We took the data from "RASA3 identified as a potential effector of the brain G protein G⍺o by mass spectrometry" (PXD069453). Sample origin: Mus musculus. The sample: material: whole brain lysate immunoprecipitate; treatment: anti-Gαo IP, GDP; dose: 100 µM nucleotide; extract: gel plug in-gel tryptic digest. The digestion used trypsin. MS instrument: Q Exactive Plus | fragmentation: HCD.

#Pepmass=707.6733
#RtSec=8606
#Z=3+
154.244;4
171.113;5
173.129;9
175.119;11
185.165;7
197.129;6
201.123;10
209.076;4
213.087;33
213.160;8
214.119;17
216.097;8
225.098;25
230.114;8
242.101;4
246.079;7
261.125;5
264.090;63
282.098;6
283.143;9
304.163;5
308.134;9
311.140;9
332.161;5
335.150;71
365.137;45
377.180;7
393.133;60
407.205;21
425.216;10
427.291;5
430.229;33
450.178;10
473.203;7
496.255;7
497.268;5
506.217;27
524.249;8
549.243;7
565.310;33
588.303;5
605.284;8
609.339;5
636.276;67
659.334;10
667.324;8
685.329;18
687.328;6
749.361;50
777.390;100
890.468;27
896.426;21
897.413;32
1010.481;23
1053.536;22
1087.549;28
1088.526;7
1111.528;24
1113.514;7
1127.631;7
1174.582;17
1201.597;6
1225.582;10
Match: SHTVPYPDITNFLSVDC[Carbamidomethyl]R (99%)
Mods: carbamidomethylation on C17; Elemental formula: C93H141N25O30S; Error: -0.8 ppm; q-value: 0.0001; Protein match: Brefeldin A-inhibited guanine nucleotide-exchange protein 3 (Arfgef3, Q3UGY8); Residues: 562-579; Measured neutral mass: 2119.998 Da; Residues whose order the peaks leave open: S1-H2, T3-V4, P5-Y6, P7-D8
Peak annotations: y1 at 175.12; b2 at 225.10; b3-H2O at 308.13; y2 at 335.15; b4-H2O at 407.21; b4 at 425.22; y3 at 450.18; internal-PYPD at 473.20; y4 at 549.24; y5 at 636.28; b6-H2O at 667.32; b6 at 685.33; y6 at 749.36; y7 at 896.43; b8 at 897.41; b9 at 1010.48; b10 at 1111.53; b11 at 1225.58